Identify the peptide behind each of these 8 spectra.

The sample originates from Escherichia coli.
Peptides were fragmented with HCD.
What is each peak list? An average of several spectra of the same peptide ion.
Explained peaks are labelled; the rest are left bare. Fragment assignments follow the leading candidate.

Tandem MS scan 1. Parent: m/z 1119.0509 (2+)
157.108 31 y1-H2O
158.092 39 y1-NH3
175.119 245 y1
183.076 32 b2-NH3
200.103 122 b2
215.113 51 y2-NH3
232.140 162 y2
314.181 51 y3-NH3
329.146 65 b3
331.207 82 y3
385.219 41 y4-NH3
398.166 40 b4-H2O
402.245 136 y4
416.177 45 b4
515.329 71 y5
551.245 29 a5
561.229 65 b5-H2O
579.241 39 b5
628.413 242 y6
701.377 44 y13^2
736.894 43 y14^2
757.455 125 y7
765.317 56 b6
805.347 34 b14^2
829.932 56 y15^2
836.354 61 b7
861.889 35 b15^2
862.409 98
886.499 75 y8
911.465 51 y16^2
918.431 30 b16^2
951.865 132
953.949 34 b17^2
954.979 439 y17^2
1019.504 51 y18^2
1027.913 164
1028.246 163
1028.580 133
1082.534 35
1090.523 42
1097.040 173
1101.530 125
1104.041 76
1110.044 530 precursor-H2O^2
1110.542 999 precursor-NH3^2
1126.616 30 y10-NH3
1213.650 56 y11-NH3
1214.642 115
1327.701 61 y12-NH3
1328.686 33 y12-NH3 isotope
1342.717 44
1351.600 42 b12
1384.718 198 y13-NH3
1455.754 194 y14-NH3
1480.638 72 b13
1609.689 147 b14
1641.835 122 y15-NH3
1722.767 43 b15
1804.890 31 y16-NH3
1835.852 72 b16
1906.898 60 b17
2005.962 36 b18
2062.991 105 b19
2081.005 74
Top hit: AQESYWAGNSTREELLAVGR
Est. probability: 99%
Other candidates: none close
Chemical formula: C96H149N29O33

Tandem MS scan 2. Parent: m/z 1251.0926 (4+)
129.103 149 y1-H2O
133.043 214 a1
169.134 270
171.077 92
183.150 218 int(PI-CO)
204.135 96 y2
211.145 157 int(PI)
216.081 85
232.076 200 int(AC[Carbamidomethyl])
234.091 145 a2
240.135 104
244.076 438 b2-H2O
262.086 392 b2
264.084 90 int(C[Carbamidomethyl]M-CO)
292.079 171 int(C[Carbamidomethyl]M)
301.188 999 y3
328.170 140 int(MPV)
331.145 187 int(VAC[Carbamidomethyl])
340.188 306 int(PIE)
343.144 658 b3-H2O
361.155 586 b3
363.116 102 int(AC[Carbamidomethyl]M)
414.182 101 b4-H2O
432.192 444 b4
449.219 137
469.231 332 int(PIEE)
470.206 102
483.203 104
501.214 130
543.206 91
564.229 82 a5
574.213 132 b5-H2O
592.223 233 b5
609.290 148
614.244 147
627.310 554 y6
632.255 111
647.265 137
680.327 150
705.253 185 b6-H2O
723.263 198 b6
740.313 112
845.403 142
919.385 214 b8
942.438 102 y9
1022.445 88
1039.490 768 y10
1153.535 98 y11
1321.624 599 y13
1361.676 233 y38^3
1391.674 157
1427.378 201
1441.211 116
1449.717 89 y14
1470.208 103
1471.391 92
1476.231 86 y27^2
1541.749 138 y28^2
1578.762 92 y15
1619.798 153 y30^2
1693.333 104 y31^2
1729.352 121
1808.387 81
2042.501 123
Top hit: C[Carbamidomethyl]TVAC[Carbamidomethyl]MPVPIEEASAFGVMAVDENDKIIEFVEKPANPPSMPNDPGK
Est. probability: 90%
Other candidates: none close
Chemical formula: C217H342N54O71S5

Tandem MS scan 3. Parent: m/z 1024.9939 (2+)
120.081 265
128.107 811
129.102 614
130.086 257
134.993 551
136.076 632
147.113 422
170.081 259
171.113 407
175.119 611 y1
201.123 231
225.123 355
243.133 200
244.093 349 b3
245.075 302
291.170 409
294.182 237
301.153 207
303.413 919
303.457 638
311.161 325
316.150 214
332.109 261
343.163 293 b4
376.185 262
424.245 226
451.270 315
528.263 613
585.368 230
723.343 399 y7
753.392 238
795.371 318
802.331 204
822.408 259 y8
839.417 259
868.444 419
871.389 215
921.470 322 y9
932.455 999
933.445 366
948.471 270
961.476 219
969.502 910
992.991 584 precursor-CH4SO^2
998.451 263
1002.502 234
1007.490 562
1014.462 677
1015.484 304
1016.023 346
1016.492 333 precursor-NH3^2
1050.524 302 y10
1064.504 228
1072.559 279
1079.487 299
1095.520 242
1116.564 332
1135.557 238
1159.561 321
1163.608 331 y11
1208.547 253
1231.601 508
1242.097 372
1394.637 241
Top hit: DAGVEADEVLEVVM[Oxidation]VGGSTR
Est. probability: 90%
Other candidates: none close
Chemical formula: C84H141N23O34S

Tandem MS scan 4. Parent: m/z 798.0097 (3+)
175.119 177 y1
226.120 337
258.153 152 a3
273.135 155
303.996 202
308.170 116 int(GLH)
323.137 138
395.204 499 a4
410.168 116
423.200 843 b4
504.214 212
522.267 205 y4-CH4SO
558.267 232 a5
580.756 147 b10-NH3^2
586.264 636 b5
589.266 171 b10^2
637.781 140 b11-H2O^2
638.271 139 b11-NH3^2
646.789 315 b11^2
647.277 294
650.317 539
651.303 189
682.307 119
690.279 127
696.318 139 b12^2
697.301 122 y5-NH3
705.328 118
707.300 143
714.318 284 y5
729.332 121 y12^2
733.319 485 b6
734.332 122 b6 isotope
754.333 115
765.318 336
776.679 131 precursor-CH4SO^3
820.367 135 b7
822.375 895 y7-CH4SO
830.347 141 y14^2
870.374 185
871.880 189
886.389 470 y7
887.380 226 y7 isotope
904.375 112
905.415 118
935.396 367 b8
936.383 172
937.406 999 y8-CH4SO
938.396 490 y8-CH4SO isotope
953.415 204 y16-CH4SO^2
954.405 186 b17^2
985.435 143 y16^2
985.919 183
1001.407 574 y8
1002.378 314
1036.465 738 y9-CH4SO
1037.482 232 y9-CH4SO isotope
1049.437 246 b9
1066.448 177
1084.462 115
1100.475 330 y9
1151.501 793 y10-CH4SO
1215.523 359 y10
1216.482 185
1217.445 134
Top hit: DGLHYFSDNKDVDGDQTYM[Oxidation]R
Est. probability: 99%
Other candidates: none close
Chemical formula: C101H146N28O38S

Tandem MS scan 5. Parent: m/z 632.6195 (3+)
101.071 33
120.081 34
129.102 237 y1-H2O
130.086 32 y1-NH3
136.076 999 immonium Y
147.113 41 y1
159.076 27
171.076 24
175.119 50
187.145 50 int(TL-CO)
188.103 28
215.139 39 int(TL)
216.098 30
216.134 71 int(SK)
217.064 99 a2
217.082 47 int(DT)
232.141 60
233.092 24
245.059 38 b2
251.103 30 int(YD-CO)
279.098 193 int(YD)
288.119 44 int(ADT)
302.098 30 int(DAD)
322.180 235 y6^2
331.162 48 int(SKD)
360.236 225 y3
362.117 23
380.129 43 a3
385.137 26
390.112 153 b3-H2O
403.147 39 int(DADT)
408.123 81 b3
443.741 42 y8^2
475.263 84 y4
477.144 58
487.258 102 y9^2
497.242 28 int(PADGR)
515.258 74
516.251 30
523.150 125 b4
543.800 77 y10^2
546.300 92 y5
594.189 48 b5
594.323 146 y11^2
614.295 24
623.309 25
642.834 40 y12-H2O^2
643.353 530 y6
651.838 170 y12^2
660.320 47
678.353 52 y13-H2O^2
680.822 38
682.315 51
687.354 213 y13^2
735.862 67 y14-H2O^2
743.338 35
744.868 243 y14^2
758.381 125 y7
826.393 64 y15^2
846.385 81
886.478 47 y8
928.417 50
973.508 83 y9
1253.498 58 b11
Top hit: C[Pyro-carbamidomethyl]TYDADTLSKDPADGRK
Est. probability: 99%
Other candidates: none close

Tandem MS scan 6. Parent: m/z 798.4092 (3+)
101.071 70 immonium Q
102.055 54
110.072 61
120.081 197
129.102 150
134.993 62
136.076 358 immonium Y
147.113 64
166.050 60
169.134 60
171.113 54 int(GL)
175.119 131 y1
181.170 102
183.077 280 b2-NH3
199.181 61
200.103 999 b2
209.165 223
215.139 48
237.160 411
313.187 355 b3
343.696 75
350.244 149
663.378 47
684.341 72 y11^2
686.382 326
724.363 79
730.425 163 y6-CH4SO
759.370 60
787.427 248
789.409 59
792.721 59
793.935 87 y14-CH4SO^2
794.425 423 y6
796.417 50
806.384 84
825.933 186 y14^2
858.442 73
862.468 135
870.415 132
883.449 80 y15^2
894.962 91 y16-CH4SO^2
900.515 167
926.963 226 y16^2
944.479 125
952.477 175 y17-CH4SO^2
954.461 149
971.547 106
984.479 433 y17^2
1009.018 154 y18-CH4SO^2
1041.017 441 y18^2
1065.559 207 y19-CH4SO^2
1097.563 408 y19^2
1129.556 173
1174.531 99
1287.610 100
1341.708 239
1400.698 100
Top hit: AQLLDSDGLLRQSSDPYIM[Oxidation]VR
Est. probability: 90%
Other candidates: none close
Chemical formula: C102H169N29O35S

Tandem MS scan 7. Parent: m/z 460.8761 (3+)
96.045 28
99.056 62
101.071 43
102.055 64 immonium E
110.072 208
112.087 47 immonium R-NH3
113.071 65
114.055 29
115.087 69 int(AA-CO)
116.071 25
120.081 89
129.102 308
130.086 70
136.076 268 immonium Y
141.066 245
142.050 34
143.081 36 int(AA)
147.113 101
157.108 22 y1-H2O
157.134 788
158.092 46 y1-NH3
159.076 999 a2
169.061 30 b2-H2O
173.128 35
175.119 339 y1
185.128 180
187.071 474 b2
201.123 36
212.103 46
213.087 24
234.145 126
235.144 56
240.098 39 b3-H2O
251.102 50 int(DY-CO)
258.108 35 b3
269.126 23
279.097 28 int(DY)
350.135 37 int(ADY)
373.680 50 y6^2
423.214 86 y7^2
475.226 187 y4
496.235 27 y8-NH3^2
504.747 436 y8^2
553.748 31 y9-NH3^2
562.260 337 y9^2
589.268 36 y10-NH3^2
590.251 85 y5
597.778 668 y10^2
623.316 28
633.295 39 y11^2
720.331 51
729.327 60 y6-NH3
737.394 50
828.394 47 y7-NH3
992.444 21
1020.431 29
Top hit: DAADYVRDGNER
Est. probability: 99%
Other candidates: none close
Chemical formula: C55H85N19O23

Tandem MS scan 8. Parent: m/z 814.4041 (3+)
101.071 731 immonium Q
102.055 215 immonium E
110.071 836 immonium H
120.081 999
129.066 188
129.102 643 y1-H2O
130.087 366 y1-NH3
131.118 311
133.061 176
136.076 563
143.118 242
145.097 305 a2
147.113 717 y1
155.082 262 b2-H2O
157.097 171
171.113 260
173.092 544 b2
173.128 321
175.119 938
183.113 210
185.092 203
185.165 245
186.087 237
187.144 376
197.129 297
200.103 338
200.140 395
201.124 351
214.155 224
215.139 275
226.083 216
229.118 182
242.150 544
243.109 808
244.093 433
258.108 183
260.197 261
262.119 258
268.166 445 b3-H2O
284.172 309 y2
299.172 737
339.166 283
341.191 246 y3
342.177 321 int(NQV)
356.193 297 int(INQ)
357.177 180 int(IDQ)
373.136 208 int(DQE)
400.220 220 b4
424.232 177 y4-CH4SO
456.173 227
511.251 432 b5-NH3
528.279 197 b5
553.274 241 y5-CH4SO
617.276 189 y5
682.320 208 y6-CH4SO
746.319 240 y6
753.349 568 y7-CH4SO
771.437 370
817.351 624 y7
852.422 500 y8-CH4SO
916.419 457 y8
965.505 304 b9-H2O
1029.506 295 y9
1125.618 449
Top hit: ATINQVIDQETAQLVAEEM[Oxidation]GHK
Est. probability: 99%
Other candidates: none close
Chemical formula: C102H169N29O38S